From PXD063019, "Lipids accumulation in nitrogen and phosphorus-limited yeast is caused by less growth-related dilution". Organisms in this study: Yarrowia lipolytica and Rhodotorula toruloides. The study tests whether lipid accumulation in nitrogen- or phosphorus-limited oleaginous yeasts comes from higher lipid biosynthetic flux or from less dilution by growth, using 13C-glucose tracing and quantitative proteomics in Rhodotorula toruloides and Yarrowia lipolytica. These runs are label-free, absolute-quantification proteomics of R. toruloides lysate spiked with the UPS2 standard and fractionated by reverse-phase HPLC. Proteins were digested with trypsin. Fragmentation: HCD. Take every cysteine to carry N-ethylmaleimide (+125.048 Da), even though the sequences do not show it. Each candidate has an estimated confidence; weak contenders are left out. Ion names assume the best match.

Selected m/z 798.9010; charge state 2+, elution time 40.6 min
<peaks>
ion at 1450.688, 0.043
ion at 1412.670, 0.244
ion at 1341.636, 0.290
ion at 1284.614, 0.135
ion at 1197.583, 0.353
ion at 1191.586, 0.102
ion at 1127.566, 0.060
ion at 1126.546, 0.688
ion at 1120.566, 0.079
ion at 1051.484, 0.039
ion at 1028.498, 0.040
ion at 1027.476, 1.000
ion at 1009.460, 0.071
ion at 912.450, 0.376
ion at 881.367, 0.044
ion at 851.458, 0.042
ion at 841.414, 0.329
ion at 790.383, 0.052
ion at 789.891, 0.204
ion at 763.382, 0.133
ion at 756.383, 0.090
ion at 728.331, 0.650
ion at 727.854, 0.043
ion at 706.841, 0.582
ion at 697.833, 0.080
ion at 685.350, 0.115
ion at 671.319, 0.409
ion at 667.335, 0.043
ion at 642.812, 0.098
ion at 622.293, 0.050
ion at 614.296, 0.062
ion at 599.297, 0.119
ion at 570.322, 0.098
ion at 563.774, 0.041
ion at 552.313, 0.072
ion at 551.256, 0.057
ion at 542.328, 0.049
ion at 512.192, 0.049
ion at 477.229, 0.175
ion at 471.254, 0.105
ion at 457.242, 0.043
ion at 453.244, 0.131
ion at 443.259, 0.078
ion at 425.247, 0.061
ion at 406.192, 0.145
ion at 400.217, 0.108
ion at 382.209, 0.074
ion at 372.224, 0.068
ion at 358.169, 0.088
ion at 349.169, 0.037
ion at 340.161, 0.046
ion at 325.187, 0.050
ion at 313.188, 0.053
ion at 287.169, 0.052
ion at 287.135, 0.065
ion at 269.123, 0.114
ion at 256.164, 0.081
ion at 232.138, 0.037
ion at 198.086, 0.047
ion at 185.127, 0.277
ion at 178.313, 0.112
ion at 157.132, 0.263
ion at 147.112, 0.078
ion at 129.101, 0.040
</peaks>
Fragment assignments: 147.112 [y1 +K], 349.169 [y3 +SD], 406.192 [y4 +G], 477.229 [y5 +A], 728.331 [y8 +GGH], 841.414 [y9 +L], 912.450 [y10 +A], 1027.476 [y11 +D], 1126.546 [y12 +V], 563.774 [y12++], 1197.583 [y13 +A], 599.297 [y13++], 1284.614 [y14 +S], 642.812 [y14++], 1341.636 [y15 +G], 1412.670 [y16 +A], 706.841 [y16++], 763.382 [y17++ +L], 185.127 [b2 +AL], 256.164 [b3 +A], 313.188 [b4 +G], 400.217 [b5 +S], 471.254 [b6 +A], 570.322 [b7 +V], 685.350 [b8 +D], 756.383 [b9 +A], 1120.566 [b13], 1450.688 [b17], 129.101 [y1-H2O], 1009.460 [y11-H2O], 697.833 [y16-H2O++], 382.209 [b5-H2O], 453.244 [b6-H2O], 552.313 [b7-H2O], 667.335 [b8-H2O], 851.458 [b10-H2O], 157.132 [a2], 372.224 [a5], 443.259 [a6], 542.328 [a7], 789.891 [prec-H2O++], 790.383 [prec-NH3++], 287.135 [int. AGSA]
Best candidate: ALAGSAVDALGGHAGSDK [0.99]
Chemical formula: C66H109N21O25
Monoisotopic mass: 1595.7903 Da
Matched intensity: 83%
Protein: Dopey, N-terminal-domain containing protein (FGENESH: predicted gene_2.245, A0A0K3C9K5)
Location: 41-58